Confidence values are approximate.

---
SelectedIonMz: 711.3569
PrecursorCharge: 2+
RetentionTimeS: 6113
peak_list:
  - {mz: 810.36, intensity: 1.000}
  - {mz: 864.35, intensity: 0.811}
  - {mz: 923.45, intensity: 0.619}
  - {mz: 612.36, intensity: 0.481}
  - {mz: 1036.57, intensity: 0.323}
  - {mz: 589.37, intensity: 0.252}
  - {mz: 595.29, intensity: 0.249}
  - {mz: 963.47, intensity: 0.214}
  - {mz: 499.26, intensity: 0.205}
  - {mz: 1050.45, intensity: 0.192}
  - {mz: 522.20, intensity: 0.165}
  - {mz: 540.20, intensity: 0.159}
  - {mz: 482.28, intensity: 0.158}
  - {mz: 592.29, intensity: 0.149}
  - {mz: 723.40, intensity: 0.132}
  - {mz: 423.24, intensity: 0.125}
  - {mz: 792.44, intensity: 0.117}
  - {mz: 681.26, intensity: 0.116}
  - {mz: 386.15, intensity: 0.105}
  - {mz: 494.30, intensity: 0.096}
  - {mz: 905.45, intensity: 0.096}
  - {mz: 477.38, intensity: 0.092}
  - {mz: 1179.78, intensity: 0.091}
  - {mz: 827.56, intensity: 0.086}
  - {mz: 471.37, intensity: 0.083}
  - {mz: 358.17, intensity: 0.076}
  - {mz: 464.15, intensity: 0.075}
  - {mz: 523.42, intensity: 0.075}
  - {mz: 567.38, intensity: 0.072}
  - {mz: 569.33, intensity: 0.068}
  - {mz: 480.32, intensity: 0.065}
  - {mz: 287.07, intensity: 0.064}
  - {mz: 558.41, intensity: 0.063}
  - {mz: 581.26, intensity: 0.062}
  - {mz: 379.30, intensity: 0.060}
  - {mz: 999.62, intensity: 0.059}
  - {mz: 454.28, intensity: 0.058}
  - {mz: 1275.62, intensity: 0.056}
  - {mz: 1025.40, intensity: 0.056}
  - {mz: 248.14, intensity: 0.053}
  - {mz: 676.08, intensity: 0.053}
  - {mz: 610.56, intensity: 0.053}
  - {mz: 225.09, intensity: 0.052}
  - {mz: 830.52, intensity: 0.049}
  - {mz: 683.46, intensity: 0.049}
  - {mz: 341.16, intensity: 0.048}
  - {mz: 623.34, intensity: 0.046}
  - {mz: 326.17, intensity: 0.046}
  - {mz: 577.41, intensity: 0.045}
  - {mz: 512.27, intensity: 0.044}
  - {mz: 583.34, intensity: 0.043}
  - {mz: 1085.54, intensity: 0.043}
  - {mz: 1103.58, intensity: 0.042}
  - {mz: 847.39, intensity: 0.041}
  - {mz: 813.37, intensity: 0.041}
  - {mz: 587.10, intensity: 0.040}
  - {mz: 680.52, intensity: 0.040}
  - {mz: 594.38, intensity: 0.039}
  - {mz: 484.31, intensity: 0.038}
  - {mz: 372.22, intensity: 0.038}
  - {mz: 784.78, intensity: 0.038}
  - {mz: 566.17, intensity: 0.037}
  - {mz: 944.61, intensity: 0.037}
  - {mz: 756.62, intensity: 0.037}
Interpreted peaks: y5 477.38, y6 +D 592.29, y7 +M 723.40, y8 +S 810.36, y9 +I 923.45, y10 +L 1036.57, b3 +GDN 287.07, b4 +V 386.15, b5 +L 499.26, b6 +I 612.36, b8 +SM 830.52, b11 +DTG 1103.58, b13 +TA 1275.62, y8-H2O 792.44, y9-H2O 905.45, b5-NH3 482.28, b6-H2O 594.38, b6-NH3 595.29, b7-H2O 681.26, b8-NH3 813.37, b11-H2O 1085.54, a5 471.37
Possible sequences:
1. GDNVLISMDTGTAK 99%
Mods: none; Formula: C58H100N16O23S; Calculated mass: 1420.6868 Da; Precursor error: +8.8 ppm; Share of listed intensity explained: 52%; Bonds covered: 9 of 13; Protein's organism: Leishmania donovani; Observed mass: 1420.699 Da; Residues the ladder does not order: G1-N3, T10-G11, T12-A13

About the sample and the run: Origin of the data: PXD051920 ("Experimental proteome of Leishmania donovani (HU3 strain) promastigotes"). Organism of origin: Leishmania donovani. Recorded for this sample: strain: HU3; material: promastigote cells; time: mid-logarithmic growth phase; medium: RPMI with 10% fetal bovine serum and hemin. Proteins were cut into peptides with trypsin. Acquired on LTQ Orbitrap Velos. Fragment m/z values are accurate only to about 0.5.